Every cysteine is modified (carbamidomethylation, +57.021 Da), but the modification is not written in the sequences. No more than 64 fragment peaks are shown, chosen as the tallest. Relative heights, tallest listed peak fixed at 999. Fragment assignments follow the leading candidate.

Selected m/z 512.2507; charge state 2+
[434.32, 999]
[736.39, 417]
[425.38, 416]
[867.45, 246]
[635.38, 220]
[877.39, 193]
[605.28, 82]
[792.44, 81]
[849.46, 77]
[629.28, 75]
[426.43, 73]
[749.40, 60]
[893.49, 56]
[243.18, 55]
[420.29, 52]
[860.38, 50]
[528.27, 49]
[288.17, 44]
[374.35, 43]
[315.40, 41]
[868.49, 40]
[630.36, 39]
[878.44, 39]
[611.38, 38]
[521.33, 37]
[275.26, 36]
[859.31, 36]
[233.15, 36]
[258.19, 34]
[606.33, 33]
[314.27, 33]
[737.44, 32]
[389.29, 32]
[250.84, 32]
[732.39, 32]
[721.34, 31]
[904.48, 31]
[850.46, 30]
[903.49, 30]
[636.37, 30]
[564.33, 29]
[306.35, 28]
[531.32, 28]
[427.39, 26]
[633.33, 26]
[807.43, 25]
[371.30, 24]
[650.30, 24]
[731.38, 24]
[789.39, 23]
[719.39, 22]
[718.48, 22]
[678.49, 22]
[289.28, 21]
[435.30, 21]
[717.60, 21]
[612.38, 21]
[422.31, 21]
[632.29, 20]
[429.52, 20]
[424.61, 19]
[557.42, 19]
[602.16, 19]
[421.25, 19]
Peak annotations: y2-NH3 at 258.19; y2 at 275.26; b3 at 288.17; b4-H2O at 371.30; y3 at 374.35; b4 at 389.29; y7-H2O^2+ at 425.38; y7^2+ at 434.32; y4 at 521.33; b6-H2O at 632.29; b6-NH3 at 633.33; y5 at 635.38; y5 M+1 at 636.37; b6 at 650.30; y6-H2O at 718.48; y6-NH3 at 719.39; a7 at 721.34; b7-H2O at 731.38; b7-NH3 at 732.39; y6 at 736.39; y6 M+1 at 737.44; b7 at 749.40; b8-NH3 at 860.38; y7 at 867.45; y7 M+1 at 868.49; b8 at 877.39; b8 M+1 at 878.44
Likeliest peptide: GVMTNM[Oxidation]VQK, probability 99%
Matched intensity: 70% | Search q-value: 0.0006 | From protein: Large ribosomal subunit assembly factor BipA (bipA, A0A150WCS3) | Protein positions: 426-434 | Neutral mass: 1022.487 Da

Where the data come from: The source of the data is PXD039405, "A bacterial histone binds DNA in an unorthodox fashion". Conditions of this sample: organism: Bdellovibrio bacteriovorus; material: cells; extract: sucrose gradient top fraction (soluble cytosolic proteins); method: LTQ Orbitrap Velos, CID, 120 min stepped gradient. Peptides were produced with trypsin as the protease. Fragmentation method: CID. Expect fragment mass errors of up to 0.5 m/z.